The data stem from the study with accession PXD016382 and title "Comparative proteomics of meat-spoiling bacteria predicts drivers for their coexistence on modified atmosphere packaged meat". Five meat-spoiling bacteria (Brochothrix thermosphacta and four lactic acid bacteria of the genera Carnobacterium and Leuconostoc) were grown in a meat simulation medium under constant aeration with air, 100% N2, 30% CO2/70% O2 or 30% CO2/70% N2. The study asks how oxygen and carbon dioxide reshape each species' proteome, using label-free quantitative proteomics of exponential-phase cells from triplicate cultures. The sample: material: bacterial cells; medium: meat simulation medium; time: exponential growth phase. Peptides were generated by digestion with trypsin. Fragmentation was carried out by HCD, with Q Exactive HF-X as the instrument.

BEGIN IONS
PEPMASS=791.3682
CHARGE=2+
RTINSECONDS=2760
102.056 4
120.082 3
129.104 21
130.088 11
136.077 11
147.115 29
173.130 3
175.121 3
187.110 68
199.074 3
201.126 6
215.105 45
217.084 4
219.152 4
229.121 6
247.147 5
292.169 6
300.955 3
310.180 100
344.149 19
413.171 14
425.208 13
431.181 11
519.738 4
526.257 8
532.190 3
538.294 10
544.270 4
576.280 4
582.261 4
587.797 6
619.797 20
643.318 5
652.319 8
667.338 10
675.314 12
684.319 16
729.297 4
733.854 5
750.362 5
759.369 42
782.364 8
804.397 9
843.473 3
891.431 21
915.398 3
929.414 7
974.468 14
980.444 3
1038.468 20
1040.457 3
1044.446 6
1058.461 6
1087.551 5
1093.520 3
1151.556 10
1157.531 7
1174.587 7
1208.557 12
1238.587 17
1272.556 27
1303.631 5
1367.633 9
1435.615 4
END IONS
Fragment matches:
102.056  immonium E
129.104  y1-H2O
130.088  y1-NH3
136.077  immonium Y
147.115  y1
173.130  SL-CO internal
187.110  a2
199.074  ES-H2O internal
201.126  SL internal
215.105  b2
217.084  ES internal
229.121  VE internal
292.169  y2-H2O
310.180  y2
344.149  b3
413.171  b4-H2O
425.208  y3
431.181  b4
519.738  y8++
526.257  b5-H2O
538.294  y4
544.270  b5
576.280  y9++
587.797  y10-CH4SO++
619.797  y10++
652.319  y11-CH4SO++
667.338  y5
675.314  y11-H2O++
684.319  y11++
733.854  y12++
759.369  precursor-CH4SO++
782.364  precursor-H2O++
804.397  y6
891.431  y7
915.398  b8
974.468  y8-CH4SO
980.444  b9-CH4SO
1038.468  y8
1044.446  b9
1087.551  y9-CH4SO
1151.556  y9
1157.531  b10
1174.587  y10-CH4SO
1208.557  b11-CH4SO
1238.587  y10
1272.556  b11
1303.631  y11-CH4SO
1367.633  y11
1435.615  b12
Putative peptide: DVESLM(+15.99)SHELDYK
ID confidence: 99%
Modified residues: oxidation on M6
Formula: C67H104N16O26S
Calculated monoisotopic mass: 1580.7028 Da
Share of listed intensity explained: 92%
Bond coverage: 12 of 12
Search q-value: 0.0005
From protein: Zinc-dependent alcohol dehydrogenase family protein (KII88_01880, A0AB35FY11)
Position in protein: 301-313
Organism: Leuconostoc gelidum
Peptide ends: one end was not made by the enzyme
Residues the ladder does not order: none